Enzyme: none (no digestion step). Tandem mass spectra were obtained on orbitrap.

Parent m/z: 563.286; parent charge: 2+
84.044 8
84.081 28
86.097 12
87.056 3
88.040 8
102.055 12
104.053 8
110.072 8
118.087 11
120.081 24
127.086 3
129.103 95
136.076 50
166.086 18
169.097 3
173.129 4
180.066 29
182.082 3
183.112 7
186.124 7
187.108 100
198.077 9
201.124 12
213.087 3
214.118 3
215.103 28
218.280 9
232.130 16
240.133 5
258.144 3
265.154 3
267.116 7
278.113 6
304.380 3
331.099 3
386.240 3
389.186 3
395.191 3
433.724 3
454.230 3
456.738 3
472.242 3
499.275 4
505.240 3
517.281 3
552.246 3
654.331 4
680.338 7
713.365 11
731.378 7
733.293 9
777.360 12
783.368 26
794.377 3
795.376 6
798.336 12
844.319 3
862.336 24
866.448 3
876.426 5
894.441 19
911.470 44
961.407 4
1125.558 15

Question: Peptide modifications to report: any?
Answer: No, none.

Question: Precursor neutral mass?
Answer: 1124.557 Da [(m/z − 1.00728) × 2].

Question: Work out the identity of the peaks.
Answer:
  84.044 imm(E-18)
  84.081 imm(K-17)
  87.056 imm(N)
  88.040 a1
  102.055 imm(E)
  104.053 imm(M)
  118.087 y1
  136.076 imm(Y)
  187.108 a2
  214.118 y2-18
  215.103 b2
  232.130 y2
  240.133 internal KE-18
  258.144 internal KE
  278.113 internal YN
  386.240 internal KEK
  389.186 internal EKM
  395.191 y3
  454.230 b4-18
  472.242 b4
  517.281 internal KEKM
  654.331 y5
  713.365 b6-18
  731.378 b6
  783.368 y6
  866.448 a7
  876.426 b7-18
  894.441 b7
  911.470 y7
  1125.558 p

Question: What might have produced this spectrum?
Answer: DVKEKMYNV (confidence 0.99)

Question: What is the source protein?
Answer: Nuclear pore complex protein Nup107 (NUP107, P57740), residues 812 to 820.

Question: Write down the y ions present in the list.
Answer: y1, y2, y3, y5, y6 and y7.